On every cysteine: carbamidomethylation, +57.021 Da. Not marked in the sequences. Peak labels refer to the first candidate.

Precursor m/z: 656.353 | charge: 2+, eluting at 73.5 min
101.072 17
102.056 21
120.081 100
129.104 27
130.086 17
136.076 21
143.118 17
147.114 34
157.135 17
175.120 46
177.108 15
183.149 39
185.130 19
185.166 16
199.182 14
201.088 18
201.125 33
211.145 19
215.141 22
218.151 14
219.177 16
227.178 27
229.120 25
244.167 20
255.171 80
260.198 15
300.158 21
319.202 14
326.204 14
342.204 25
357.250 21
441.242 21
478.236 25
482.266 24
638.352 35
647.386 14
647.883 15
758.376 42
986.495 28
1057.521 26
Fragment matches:
* 102.056 = imm. E
* 120.081 = imm. F
* 129.104 = y1-H2O
* 130.086 = y1-NH3
* 136.076 = imm. Y
* 147.114 = y1
* 157.135 = internal IA-CO
* 185.130 = internal IA
* 201.125 = y2-NH3
* 218.151 = y2
* 227.178 = a2
* 229.120 = internal DI
* 255.171 = b2
* 300.158 = internal IAD
* 319.202 = y3
* 326.204 = b3
* 441.242 = b4
* 482.266 = y4
* 758.376 = y6
* 986.495 = y8
* 1057.521 = y9
Putative IDs:
- [Formyl]-IIADIFEYTAK (prob. 85%)
Elemental formula: C62H94N12O19 | Calculated mass: 1310.6758 Da | Matched intensity: 60% | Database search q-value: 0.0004 | Protein's organism: Homo sapiens | Neutral mass: 1310.691 Da | Residues the ladder does not order: I1-I2, F6-E7

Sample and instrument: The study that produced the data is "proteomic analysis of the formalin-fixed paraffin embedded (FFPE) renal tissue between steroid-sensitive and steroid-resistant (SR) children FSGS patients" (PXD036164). The sample is from Homo sapiens. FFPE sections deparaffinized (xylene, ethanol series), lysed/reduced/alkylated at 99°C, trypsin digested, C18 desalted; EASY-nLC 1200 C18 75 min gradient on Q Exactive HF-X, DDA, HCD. Sample details: material: kidney biopsy, formalin-fixed paraffin-embedded; clinical group: focal segmental glomerulosclerosis (children). Enzymatic digestion was performed using trypsin. Fragmentation by HCD.